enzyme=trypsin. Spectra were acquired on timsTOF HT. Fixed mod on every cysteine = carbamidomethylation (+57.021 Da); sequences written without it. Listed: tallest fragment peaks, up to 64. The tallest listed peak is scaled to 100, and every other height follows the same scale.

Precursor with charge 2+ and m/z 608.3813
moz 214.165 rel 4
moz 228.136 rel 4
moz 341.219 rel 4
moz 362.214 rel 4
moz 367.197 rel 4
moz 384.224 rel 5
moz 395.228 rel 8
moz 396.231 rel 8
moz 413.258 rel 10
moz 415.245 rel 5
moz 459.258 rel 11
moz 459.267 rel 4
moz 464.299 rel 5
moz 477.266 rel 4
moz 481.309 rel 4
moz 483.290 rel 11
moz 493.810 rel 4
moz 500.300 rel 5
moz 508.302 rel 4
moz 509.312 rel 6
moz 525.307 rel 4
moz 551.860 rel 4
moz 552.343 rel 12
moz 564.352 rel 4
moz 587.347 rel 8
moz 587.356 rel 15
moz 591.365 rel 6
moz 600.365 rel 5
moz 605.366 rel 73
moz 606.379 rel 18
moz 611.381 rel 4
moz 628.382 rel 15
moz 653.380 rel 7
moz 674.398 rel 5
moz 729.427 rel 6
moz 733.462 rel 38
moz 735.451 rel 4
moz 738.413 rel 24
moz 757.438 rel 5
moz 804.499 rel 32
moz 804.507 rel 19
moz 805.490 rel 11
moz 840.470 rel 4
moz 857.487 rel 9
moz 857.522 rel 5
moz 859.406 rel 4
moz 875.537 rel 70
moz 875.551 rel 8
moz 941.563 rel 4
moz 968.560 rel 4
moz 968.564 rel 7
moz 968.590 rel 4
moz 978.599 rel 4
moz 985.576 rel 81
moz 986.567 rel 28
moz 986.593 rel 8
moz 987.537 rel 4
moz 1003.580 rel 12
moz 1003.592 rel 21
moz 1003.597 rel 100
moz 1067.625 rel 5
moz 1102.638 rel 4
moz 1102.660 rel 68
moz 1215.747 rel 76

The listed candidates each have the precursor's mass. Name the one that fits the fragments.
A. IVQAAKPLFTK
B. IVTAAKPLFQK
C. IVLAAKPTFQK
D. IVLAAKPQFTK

Candidate A, IVQAAKPLFTK. Matches (b and y ions) = 11 for A, 4 for B, 3 for C and 4 for D.

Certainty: 0.99
Fragment ions:
| m/z | ion |
|---|---|
| 228.14 | int(VQ) |
| 341.22 | b3 |
| 395.23 | y3 |
| 459.26 | int(PLFT) |
| 483.29 | b5 |
| 587.36 | y5-H2O |
| 605.37 | y5 |
| 611.38 | b6 |
| 733.46 | y6 |
| 804.50 | y7 |
| 857.52 | y8-H2O |
| 875.54 | y8 |
| 968.59 | b9 |
| 985.58 | y9-H2O |
| 986.57 | y9-NH3 |
| 1003.59 | y9 |
| 1102.66 | y10 |
| 1215.75 | prec |